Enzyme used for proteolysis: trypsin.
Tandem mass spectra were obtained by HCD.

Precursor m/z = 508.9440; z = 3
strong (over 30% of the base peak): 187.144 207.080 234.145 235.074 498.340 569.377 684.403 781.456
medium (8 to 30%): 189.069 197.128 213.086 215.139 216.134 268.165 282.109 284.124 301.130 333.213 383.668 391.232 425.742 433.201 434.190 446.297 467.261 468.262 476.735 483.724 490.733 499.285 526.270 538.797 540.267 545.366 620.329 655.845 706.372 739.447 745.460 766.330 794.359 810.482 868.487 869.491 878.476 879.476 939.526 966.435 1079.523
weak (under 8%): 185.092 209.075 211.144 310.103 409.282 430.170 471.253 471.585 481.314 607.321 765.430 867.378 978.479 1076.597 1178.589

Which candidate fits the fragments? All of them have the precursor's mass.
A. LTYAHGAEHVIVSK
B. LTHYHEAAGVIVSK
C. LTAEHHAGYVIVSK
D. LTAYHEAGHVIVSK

Best fit: D

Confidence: firm
Assigned peaks:
234.145 y2
333.213 y3
446.297 y4
545.366 y5
739.447 y7
810.482 y8
939.526 y9
538.797 y10++
620.329 y11++
655.845 y12++
706.372 y13++
471.253 y13+++
215.139 b2
490.733 b9++
1079.523 b10
540.267 b10++
216.134 y2-H2O
197.128 b2-H2O
268.165 b3-H2O
187.144 a2
430.170 int YHE
471.585 y13+++ isotope
Apparently also in the isolation window: M[+15.9949]SPDAPIIR [z=2] - b2 235.074, y4 498.340, y5 569.377, y6 684.403, y7 781.456, y8 868.487